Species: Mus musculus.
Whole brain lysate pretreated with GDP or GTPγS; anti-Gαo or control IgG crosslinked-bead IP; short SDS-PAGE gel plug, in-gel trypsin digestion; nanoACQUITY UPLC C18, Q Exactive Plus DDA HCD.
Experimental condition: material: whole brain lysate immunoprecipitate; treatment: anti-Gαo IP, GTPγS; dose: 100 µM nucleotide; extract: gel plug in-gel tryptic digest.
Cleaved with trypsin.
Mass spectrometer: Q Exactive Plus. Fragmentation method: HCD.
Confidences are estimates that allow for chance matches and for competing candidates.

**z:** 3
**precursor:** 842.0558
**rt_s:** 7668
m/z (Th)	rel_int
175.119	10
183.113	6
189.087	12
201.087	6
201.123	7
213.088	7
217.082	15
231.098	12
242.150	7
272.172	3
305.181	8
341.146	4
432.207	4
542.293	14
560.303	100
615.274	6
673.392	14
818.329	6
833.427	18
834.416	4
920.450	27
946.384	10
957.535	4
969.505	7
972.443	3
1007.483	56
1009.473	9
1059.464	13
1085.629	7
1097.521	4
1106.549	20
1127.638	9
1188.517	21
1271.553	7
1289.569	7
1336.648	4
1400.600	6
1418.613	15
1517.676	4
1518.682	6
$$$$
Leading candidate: SESTFEHQLETEVSSC(+57.02)LPGTSAK
Match confidence: 0.99
Modified residues: carbamidomethylation on C16; Formula: C105H166N28O42S; Theoretical neutral mass: 2523.1435 Da; Error: +0.8 ppm; Share of listed intensity explained: 83%; Bond coverage: 13 of 22; Protein: Rho GTPase-activating protein 21 (Arhgap21, Q6DFV3); Residues: 663-685; Organism: Mus musculus; Precursor neutral mass: 2523.146 Da; Order not fixed by the main ion series: S1-E2, S3-H7, P18-T20, S21-K23
Peak identities:
y6 560.303
y10 1007.483
y9 920.450
b10 1188.517
y11 1106.549
y8 833.427
b12 1418.613
b2 217.082
y6-H2O 542.293
y7 673.392
b9 1059.464
int ET 231.098
a2 189.087
b8 946.384
y3 305.181
y2-NH3 201.123
int QL 242.150
b11 1289.569
int ET-H2O 213.088
b11-H2O 1271.553
b7 818.329
b12-H2O 1400.600
b13 M+1 1518.682
y13 1336.648
b13 1517.676